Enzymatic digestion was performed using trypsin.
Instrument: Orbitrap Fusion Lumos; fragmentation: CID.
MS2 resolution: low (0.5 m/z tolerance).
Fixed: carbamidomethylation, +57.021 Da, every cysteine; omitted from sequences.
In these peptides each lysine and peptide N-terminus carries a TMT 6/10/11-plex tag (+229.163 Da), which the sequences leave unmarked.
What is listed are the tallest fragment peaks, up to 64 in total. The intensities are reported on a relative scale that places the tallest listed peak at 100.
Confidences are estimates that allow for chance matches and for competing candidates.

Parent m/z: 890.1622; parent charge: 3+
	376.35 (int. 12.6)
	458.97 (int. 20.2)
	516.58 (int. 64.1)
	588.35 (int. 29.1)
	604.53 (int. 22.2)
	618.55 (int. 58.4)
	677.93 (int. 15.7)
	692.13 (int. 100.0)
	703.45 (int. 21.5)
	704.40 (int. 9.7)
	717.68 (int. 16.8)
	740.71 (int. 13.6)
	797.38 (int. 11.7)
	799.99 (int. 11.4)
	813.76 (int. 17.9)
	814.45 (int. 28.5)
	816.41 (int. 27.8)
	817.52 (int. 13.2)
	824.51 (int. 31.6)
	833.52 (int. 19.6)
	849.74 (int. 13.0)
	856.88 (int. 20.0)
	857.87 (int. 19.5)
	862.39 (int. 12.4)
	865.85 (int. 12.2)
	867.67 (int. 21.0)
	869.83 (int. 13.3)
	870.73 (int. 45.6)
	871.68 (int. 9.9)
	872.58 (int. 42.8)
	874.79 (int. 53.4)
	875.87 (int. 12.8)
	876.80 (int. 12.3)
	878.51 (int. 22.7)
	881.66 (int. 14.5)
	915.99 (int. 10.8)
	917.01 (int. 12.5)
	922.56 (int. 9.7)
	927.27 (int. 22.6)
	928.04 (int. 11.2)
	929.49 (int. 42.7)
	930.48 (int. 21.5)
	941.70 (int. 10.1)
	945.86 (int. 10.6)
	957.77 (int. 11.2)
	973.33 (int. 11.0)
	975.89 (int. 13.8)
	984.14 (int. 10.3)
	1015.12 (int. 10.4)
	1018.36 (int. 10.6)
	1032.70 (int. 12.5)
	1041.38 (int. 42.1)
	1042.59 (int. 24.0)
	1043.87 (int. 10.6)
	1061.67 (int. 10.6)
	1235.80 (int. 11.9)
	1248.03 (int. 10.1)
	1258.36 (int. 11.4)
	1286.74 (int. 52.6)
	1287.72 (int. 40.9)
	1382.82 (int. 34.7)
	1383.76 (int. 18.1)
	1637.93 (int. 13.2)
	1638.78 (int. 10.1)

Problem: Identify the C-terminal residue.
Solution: R = arginine.

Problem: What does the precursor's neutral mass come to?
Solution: 2667.465 Da, calculated as (m/z − 1.00728) × 3.

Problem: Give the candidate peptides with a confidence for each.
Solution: {"KTLDDGFFPFIILDAINDR": "high"}

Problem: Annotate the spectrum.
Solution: 588.35 is y5, 703.45 is y6, 816.41 is y7, 929.49 is y8, 1286.74 is y11, 717.68 is y12^2, 1637.93 is y14, 458.97 is b4^2, 516.58 is b5^2, 1235.80 is b7, 618.55 is b7^2, 1382.82 is b8, 692.13 is b8^2, 740.71 is b9^2, 814.45 is b10^2, 870.73 is b11^2, 927.27 is b12^2, 1248.03 is b18^2, 1041.38 is b14^2 or y18^2, 704.40 is y6+i, 817.52 is y7+i, 930.48 is y8+i, 1287.72 is y11+i, 1383.76 is b8+i, 1638.78 is y14+i

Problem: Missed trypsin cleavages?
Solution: Count: 1. Location: after K1.